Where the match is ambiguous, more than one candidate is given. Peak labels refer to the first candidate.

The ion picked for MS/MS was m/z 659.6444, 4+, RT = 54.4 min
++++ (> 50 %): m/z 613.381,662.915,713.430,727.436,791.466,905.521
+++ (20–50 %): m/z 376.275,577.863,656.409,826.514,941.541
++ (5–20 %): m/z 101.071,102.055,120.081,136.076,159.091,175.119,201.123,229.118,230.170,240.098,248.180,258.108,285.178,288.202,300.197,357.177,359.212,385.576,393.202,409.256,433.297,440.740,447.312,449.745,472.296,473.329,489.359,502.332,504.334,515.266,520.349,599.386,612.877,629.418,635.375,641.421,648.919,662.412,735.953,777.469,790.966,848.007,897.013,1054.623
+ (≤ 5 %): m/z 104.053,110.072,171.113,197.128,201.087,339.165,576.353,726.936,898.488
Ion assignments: 175.12 [y1 +R], 288.20 [y2 +L], 502.33 [y4 +TL], 599.39 [y5 +P], 300.20 [y5^2], 656.41 [y6 +G], 713.43 [y7 +G], 826.51 [y8 +I], 941.54 [y9 +D], 1054.62 [y10 +I], 359.21 [b1 +[TMT6plex]-E], 472.30 [b2 +L], 520.35 [b5^2 +PLK[TMT6plex]], 577.86 [b6^2 +D], 613.38 [b7^2 +A], 662.92 [b8^2 +V], 727.44 [b9^2 +E], 791.47 [b10^2 +Q], 848.01 [b11^2 +I], 905.52 [b12^2 +D], 897.01 [b12-17^2], 171.11 [internal AV], 201.12 [internal VE-28], 229.12 [internal VE], 240.10 [internal EQ-18], 258.11 [internal EQ], 339.17 [internal VEQ-18], 357.18 [internal VEQ], 101.07 [Imm-Q], 102.06 [Imm-E], 230.17 [intact tag]
Call: [TMT6plex]-ELPLK[TMT6plex]DAVEQIDIGGPTLLR
P(correct): 0.99
Modifications: a TMT 6/10/11-plex tag on the N-terminus and a TMT 6/10/11-plex tag on K5
Molecular formula: C113[13C]8H205N27[15N]2O35
Monoisotopic mass: 2634.5362 Da
Share of listed intensity explained: 75%
Cleavages seen: 16 of 19
Taxon: Oceanidesulfovibrio marinus
Neutral mass: 2634.548 Da
Stretches of unproven order: P3-K5, T17-L18

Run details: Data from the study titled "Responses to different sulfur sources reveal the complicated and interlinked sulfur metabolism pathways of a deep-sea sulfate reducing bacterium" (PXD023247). Source organism: Oceanidesulfovibrio marinus. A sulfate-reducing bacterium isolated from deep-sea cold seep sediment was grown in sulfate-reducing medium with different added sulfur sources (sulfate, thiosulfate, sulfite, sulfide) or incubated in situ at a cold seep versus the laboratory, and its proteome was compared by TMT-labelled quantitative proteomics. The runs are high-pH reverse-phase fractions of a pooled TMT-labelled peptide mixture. The sample: run type: fraction series; strain: CS1; material: cells. The protein sample was treated with trypsin for digestion. Spectra from Q Exactive Plus, fragmentation method HCD.